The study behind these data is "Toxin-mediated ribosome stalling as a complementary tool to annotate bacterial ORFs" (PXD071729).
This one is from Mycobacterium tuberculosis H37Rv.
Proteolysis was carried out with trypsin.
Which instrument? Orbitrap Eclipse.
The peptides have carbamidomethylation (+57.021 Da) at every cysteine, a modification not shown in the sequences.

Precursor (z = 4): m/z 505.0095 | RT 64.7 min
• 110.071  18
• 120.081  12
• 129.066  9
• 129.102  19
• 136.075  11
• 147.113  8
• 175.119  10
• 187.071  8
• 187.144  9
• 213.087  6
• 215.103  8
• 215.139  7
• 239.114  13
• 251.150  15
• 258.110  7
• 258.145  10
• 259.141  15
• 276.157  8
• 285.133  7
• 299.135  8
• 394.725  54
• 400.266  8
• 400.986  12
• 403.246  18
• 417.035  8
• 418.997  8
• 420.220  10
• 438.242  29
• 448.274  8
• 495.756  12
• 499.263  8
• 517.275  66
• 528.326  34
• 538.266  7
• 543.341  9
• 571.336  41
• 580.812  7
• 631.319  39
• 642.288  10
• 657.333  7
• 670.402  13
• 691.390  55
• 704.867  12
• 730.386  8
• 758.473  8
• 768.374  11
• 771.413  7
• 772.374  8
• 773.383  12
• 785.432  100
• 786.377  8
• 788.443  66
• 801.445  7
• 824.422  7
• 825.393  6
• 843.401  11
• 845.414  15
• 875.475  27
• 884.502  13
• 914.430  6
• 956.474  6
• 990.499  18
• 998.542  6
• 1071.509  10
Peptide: AGEITHFTGIDSPYQRPK (confidence 99%)
Mods: none
Matched intensity: 46%
Taxon: Mycobacterium tuberculosis
Residues the ladder does not order: A1-G2, I4-T5, F7-T8, R16-P17
Peak labels: y6 (788.44); y5 (691.39); y6^2 (394.73); y4 (528.33); y7^2 (438.24); y7 (875.48); y1-18 (129.10); y8 (990.50); H immonium (110.07); TH internal (239.11); F immonium (120.08); y13^2 (773.38); y12^2 (704.87); y8^2 (495.76); Y immonium (136.08); b2 (129.07); IT-28 internal (187.14); y3 (400.27); ITHF internal (499.26); GE internal (187.07); y1 (147.11); HF internal (285.13); IT internal (215.14); y6-17 (771.41); y10^2 (580.81); b3 (258.11); b9 (914.43)
Further peaks fit a co-eluting peptide: RVFPAVDVNPSGTR, 3+, precursor 505.61. Ions: y1 (175.12); b3 (403.25); y4 (420.22); y5 (517.28); b5 (571.34); y6 (631.32); b6 (670.40); y7 (730.39); b7 (785.43); y8 (845.41); b8 (884.50); b9 (998.54)